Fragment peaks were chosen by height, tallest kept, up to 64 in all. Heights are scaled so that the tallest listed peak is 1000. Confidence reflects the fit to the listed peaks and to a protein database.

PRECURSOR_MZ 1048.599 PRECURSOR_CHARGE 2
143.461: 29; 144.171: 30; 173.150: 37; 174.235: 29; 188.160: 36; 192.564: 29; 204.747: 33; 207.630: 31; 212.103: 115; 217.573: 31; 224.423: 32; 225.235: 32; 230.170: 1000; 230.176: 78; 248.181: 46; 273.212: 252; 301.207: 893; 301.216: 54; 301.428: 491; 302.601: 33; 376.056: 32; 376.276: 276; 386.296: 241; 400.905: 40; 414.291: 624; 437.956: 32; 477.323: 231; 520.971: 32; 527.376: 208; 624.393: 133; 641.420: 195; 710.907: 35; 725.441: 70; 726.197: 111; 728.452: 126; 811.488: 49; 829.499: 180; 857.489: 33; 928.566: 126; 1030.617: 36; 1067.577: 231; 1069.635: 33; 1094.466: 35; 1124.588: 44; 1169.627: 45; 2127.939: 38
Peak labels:
m/z 230.170: intact tag
m/z 301.207: b1+
m/z 414.291: b2+
m/z 376.276: y1+
m/z 273.212: a1+
m/z 386.296: a2+
m/z 1067.577: y7+
m/z 477.323: y2+
m/z 527.376: b3+
m/z 641.420: b4+
m/z 829.499: b6+
m/z 624.393: y3+
m/z 928.566: b7+
m/z 728.452: b5+
m/z 212.103: int. PN
m/z 725.441: y4+
m/z 811.488: b6-H2O+
Hits:
  [+229.1629]-AIINSTVTPNMTFTK[+229.1629] [almost certain]
Modifications: a TMT 6/10/11-plex tag on the N-terminus and a TMT 6/10/11-plex tag on K15
Intensity explained: 76%

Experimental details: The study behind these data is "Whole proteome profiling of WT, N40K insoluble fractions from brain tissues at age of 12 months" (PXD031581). Material from Mus musculus was analysed. The sample: run type: fraction series; material: hippocampus; time: 12 months of age; extract: RIPA-insoluble fraction (8 M urea, 2% SDS); tmt mix: wild type and N40K transgenic; fraction: 34. Enzyme: trypsin. MS/MS on Q Exactive HF, fragmentation by HCD.